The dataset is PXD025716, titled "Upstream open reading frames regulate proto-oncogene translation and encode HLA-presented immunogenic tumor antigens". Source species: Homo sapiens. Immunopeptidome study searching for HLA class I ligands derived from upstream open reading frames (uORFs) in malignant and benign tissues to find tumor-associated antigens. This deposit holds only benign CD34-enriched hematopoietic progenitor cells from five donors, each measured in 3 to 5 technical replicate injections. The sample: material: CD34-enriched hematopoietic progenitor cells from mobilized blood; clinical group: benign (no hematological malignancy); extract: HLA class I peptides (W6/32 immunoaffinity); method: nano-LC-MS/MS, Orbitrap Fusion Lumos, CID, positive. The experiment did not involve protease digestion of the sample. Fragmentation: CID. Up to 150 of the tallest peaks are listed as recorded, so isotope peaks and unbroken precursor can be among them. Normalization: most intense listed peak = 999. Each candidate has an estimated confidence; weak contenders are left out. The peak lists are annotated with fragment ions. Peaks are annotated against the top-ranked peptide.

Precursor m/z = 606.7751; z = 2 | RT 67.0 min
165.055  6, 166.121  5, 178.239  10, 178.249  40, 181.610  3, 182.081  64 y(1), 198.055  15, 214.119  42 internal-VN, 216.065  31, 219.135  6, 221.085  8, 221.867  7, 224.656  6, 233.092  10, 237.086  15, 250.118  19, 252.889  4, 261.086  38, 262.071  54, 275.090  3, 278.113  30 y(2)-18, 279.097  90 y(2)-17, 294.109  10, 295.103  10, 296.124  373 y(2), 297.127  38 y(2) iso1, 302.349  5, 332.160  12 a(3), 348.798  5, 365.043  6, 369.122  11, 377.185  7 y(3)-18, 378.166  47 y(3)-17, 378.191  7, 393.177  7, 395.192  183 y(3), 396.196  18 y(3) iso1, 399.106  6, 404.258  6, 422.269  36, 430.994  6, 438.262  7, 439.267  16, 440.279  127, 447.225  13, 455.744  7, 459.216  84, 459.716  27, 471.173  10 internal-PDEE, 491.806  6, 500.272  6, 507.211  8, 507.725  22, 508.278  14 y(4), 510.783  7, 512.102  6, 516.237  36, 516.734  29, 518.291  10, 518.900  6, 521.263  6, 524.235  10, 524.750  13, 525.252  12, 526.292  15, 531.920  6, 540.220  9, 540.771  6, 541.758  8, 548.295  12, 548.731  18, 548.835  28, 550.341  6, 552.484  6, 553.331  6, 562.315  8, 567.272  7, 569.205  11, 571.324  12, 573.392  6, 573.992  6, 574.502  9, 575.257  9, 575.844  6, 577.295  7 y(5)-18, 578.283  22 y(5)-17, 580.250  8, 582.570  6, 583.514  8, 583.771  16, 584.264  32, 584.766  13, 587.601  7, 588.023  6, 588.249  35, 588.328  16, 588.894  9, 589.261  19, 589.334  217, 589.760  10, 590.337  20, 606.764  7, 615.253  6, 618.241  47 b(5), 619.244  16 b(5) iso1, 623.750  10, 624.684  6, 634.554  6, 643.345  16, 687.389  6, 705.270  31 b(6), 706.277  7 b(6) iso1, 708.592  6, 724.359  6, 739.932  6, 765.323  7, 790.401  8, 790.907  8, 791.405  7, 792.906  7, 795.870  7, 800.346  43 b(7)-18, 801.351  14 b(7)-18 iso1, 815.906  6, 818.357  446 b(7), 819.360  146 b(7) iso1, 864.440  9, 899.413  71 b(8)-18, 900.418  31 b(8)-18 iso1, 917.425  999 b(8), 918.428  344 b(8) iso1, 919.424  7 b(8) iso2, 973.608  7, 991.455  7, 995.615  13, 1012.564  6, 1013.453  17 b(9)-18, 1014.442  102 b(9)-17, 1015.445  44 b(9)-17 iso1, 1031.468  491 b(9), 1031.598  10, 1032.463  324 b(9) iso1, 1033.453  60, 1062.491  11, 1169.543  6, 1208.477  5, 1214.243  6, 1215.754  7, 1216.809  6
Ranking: {"FPDEESIVNY": "highly likely"}
Modified residues: none
Formula: C55H77N11O20
Calculated mass: 1211.5346 Da
Matched intensity: 70%
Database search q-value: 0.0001
Taxon: Homo sapiens
Observed mass: 1211.536 Da
Order taken from the database: F1-E5